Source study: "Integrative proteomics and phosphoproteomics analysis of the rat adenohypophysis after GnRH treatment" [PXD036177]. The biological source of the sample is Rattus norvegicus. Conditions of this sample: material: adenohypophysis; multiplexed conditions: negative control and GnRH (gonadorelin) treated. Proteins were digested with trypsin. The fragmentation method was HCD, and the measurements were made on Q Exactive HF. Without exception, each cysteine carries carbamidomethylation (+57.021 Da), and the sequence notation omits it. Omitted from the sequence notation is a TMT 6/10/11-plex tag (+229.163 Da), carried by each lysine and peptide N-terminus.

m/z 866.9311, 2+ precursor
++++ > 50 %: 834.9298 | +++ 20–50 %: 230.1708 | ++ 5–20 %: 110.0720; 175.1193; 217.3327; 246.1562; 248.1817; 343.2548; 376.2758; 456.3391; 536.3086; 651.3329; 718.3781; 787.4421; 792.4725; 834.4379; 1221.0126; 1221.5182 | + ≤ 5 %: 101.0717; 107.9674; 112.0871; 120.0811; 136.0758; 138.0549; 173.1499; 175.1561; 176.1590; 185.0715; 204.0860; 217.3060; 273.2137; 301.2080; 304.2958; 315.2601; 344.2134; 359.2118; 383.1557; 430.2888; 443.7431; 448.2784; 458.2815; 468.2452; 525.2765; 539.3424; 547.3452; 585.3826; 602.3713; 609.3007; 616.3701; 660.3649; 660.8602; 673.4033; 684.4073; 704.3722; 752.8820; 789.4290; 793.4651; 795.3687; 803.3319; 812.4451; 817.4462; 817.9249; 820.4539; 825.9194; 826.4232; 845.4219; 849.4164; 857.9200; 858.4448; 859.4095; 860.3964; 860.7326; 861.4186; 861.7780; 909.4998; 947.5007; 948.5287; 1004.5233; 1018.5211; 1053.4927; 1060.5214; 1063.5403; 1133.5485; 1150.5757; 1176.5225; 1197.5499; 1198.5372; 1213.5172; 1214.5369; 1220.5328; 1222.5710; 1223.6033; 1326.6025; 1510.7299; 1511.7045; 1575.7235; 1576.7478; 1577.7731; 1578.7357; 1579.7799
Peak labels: imm. F (120.0811) | cleaved tag (230.1708) | a1 (315.2601) | b1 (343.2548) | y1 (376.2758) | b2 (456.3391) | y2 (536.3086) | b3 (616.3701) | y3 (651.3329) | b5 (820.4539) | precursor-64(2+) (834.9298) | precursor-18(2+) (857.9200) | b7-64 (1018.5211) | y7-64 (1053.4927) | b8-64 (1133.5485) | b8 (1197.5499) | y8-64 (1213.5172) | y9-64 (1326.6025)
Best candidate: LICGFM[Oxidation]DDCK, very strong, 99%
Chemical formula: C68[13C]8H123N15[15N]2O22S3 | Precursor mass error: +4.4 ppm | Matched intensity: 46% | From protein: Golgi apparatus protein 1 (Glg1, Q62638) | Residues: 225-234 | Taxon: Rattus norvegicus | Observed mass: 1731.848 Da